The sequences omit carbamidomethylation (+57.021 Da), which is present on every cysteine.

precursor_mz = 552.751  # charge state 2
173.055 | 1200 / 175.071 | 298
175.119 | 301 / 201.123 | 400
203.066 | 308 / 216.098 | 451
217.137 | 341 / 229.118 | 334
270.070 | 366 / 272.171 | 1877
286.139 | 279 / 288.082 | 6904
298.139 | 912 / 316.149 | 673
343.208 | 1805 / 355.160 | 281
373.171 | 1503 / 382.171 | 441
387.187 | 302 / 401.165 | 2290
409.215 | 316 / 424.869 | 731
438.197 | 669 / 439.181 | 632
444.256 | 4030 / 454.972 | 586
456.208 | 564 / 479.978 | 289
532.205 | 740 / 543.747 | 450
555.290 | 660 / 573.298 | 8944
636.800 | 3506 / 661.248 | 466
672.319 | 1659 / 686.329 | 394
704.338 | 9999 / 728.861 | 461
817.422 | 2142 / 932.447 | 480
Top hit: DGN(+0.98)LMETAPR
Chance of being right: 99%
Formula: C44H73N13O18S
Calculated mass: 1103.4917 Da
Protein match: Protein cordon-bleu (COBL, O75128)
Position in protein: 621-630
Observed mass: 1103.487 Da
Order not shown by the fragments: D1-G2
Matched peaks: 173.055 is b2 | 175.119 is y1 | 201.123 is internal N(+0.98)L-28 | 229.118 is internal N(+0.98)L | 270.070 is b3-18 | 272.171 is y2 | 286.139 is internal GN(+0.98)L | 288.082 is b3 | 343.208 is y3 | 373.171 is a4 | 401.165 is b4 | 409.215 is y7^2 | 444.256 is y4 | 532.205 is b5 | 543.747 is prec-18^2 | 555.290 is y5-18 | 573.298 is y5 | 661.248 is b6 | 686.329 is y6-18 | 704.338 is y6 | 817.422 is y7 | 932.447 is y8

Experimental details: This sample is of Homo sapiens origin. Digest: trypsin. Precursor fragmentation: HCD.